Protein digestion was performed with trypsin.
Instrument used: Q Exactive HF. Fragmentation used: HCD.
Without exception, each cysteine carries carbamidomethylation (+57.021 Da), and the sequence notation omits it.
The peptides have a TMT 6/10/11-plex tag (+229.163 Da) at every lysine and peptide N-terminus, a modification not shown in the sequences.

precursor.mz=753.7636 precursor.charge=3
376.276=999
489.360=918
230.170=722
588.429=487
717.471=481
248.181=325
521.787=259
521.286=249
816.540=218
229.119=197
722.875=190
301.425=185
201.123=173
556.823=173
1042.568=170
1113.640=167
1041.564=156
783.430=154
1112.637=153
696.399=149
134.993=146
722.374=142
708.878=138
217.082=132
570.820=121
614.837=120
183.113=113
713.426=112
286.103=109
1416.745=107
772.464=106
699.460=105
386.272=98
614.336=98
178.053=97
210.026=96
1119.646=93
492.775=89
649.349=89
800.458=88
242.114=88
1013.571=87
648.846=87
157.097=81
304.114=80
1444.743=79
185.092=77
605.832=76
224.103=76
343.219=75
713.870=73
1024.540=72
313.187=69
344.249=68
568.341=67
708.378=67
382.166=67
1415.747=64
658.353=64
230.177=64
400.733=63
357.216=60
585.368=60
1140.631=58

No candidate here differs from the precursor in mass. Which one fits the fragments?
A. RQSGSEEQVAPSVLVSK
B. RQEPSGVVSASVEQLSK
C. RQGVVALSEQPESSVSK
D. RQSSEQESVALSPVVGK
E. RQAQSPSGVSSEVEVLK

E
Match counts for b and y ions: 2 for A, 2 for B, 2 for C, 4 for D and 19 for E.

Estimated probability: 99%
Explained peaks: 157.097: int. GV | 185.092: int. SP | 201.123: int. EV-CO | 217.082: int. SE | 224.103: int. PSG-H2O | 229.119: int. EV | 230.170: intact tag | 242.114: int. PSG | 286.103: int. SSE-H2O | 304.114: int. SSE | 357.216: b4++ | 376.276: y1 | 386.272: b1 | 400.733: b5++ | 489.360: y2 | 492.775: b7++ | 521.286: b8++ | 521.787: b8++ M+1 | 568.341: b3-NH3 | 570.820: b9++ | 585.368: b3 | 588.429: y3 | 614.336: b10++ | 614.837: b10++ M+1 | 648.846: b11-H2O++ | 649.349: b11-H2O++ M+1 | 696.399: b4-NH3 | 699.460: y4-H2O | 713.426: b4 | 717.471: y4 | 722.374: b12++ | 722.875: b12++ M+1 | 772.464: a5 | 783.430: b5-NH3 | 800.458: b5 | 816.540: y5 | 1013.571: a8 | 1024.540: b8-NH3 | 1041.564: b8 | 1042.568: b8 M+1 | 1112.637: a9 | 1113.640: a9 M+1 | 1119.646: y8 | 1140.631: b9